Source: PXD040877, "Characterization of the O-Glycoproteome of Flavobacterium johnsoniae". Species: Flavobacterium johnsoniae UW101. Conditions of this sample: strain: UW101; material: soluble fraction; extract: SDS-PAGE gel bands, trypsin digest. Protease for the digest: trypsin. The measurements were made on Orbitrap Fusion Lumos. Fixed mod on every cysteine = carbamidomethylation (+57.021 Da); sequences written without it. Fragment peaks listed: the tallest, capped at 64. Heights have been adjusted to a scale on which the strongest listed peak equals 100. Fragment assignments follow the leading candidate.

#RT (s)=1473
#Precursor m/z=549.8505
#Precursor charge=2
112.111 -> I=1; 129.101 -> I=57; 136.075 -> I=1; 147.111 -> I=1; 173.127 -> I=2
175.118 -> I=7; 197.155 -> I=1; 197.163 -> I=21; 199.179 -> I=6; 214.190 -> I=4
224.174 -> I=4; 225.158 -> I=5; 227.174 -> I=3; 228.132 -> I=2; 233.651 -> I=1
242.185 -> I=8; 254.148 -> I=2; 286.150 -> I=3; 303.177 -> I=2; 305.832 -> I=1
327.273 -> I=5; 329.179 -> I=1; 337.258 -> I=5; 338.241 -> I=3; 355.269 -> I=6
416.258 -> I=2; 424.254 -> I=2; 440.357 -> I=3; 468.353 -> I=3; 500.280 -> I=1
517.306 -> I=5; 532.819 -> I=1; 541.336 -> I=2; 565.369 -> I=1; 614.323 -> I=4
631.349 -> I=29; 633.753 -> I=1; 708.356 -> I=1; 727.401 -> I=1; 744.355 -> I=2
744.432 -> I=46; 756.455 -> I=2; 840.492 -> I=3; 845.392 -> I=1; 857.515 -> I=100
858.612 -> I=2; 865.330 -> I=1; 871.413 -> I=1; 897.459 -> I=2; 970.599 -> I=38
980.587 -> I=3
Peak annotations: 175.118 y1, 303.177 y2, 416.258 y3, 517.306 y4, 631.349 y5, 744.432 y6, 857.515 y7, 970.599 y8, 242.185 b2, 355.269 b3, 468.353 b4, 286.150 y2-17, 500.280 y4-17, 614.323 y5-17, 727.401 y6-17, 840.492 y7-17, 224.174 b2-18, 225.158 b2-17, 337.258 b3-18, 338.241 b3-17, 565.369 b5-17, 214.190 a2, 327.273 a3, 440.357 a4, 541.336 p-17^2, 199.179 internal II-28, 227.174 internal II, 228.132 internal IN, 329.179 internal INT
Ranked matches:
1) KIIINTIQR - 0.99
Modifications: none
Monoisotopic mass: 1097.6921 Da
Matched intensity: 73%
Protein's organism: Flavobacterium johnsoniae
Measured neutral mass: 1097.686 Da
Stretches of unproven order: none